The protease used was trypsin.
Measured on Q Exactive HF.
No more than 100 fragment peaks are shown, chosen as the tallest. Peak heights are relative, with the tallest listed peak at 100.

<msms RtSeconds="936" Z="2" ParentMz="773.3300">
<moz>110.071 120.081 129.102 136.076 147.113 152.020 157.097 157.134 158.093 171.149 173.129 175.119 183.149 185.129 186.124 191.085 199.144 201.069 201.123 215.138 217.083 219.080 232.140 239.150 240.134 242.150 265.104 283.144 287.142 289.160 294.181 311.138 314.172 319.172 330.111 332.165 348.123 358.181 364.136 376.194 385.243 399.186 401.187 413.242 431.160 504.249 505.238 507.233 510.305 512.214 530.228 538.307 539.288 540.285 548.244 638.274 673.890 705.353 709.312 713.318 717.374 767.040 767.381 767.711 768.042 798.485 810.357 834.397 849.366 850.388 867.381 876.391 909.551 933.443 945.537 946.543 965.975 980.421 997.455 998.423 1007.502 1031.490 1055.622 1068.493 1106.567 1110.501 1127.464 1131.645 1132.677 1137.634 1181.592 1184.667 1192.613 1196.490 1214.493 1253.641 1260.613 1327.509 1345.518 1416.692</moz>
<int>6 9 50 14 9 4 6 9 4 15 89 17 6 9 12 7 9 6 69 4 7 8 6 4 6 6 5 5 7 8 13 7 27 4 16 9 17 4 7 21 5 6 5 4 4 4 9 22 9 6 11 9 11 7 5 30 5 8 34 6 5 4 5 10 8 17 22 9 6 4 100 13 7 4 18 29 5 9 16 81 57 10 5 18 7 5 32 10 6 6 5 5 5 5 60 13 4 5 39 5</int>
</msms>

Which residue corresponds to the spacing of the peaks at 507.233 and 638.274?
The two peaks differ by 131.041; this matches methionine (M), residue mass 131.040.

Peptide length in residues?
15 amino acid residues.

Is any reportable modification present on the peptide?
None.

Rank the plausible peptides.
TVMSEMGTAMMGSGR
Posterior probability: 0.99
Other contenders: nothing close

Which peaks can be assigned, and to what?
| m/z | ion |
|---|---|
| 175.119 | y1 |
| 232.140 | y2 |
| 319.172 | y3 |
| 376.194 | y4 |
| 507.233 | y5 |
| 638.274 | y6 |
| 709.312 | y7 |
| 810.357 | y8 |
| 867.381 | y9 |
| 998.423 | y10 |
| 1127.464 | y11 |
| 1214.493 | y12 |
| 201.123 | b2 |
| 332.165 | b3 |
| 548.244 | b5 |
| 158.093 | y1-NH3 |
| 358.181 | y4-H2O |
| 849.366 | y9-H2O |
| 1196.490 | y12-H2O |
| 401.187 | b4-H2O |
| 530.228 | b5-H2O |
| 173.129 | a2 |
| 191.085 | int MS-CO |
| 201.069 | int MS-H2O |
| 217.083 | int SE |
| 219.080 | int MS |
| 330.111 | int MSE-H2O |
| 348.123 | int MSE |

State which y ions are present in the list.
y1, y2, y3, y4, y5, y6, y7, y8, y9, y10, y11 and y12.

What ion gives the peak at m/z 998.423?
The peak at m/z 998.423 is assigned to y10, which represents the last 10 residues (MGTAMMGSGR), charge 1+.